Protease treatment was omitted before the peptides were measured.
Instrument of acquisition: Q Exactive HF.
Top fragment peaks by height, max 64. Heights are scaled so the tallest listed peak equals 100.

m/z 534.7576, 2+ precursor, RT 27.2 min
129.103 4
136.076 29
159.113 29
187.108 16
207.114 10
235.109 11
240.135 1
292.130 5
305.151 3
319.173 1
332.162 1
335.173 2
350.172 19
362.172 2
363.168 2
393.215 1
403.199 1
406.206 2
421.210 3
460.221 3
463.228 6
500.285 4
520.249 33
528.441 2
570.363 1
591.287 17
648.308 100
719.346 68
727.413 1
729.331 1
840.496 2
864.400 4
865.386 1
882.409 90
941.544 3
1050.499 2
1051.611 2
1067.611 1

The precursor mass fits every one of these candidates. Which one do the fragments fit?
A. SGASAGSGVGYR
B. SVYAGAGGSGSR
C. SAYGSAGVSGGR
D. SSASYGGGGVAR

The answer is B, SVYAGAGGSGSR.

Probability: 0.99
Annotation: 319.173 [y3], 406.206 [y4], 463.228 [y5], 520.249 [y6], 591.287 [y7], 648.308 [y8], 719.346 [y9], 882.409 [y10], 187.108 [b2], 350.172 [b3], 421.210 [b4], 864.400 [y10-H2O], 865.386 [y10-NH3], 332.162 [b3-H2O], 403.199 [b4-H2O], 460.221 [b5-H2O], 159.113 [a2], 393.215 [a4], 207.114 [int. YA-CO], 235.109 [int. YA], 292.130 [int. YAG], 363.168 [int. YAGA], 136.076 [Y immonium]
Apparently also in the isolation window: KTIQVPQQK/2 at m/z 535.32, with 500.285 [y4], 570.363 [b5], 727.413 [y6], 840.496 [y7], 941.544 [y8]